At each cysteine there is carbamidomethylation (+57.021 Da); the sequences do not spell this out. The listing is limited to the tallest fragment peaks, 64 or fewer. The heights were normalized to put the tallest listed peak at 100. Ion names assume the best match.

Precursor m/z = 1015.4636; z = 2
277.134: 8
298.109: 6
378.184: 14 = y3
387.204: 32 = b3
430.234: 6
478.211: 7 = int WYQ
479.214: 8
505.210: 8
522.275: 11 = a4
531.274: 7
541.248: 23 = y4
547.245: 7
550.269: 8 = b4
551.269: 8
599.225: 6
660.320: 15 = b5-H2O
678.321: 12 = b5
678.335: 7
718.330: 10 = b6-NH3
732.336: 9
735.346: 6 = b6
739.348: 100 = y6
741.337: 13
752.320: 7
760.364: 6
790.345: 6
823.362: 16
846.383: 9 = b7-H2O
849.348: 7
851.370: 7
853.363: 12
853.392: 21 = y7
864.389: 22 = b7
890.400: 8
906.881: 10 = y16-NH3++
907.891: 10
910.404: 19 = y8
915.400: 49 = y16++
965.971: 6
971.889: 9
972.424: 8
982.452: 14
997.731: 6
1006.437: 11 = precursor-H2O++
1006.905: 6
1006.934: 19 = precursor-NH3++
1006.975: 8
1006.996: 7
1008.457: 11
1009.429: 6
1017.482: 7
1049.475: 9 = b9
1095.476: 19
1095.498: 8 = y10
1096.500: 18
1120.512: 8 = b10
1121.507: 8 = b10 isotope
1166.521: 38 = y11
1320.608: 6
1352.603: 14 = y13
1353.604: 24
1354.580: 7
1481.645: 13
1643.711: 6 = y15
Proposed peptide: SIWYQGEANAGNPTYACK
Match confidence: very high, 99%
Alternatives: -
Modifications: only the fixed ones
Molecular formula: C89H128N24O29S
Calculated monoisotopic mass: 2028.9000 Da
Error: +6.2 ppm
Share of listed intensity explained: 59%
Bonds covered: 13 of 17
Peptide ends: one end was not made by the enzyme

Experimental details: Taxon: Adineta vaga. Experimental condition: material: whole animal soluble protein extract. For digestion, trypsin was used. MS instrument: timsTOF Pro.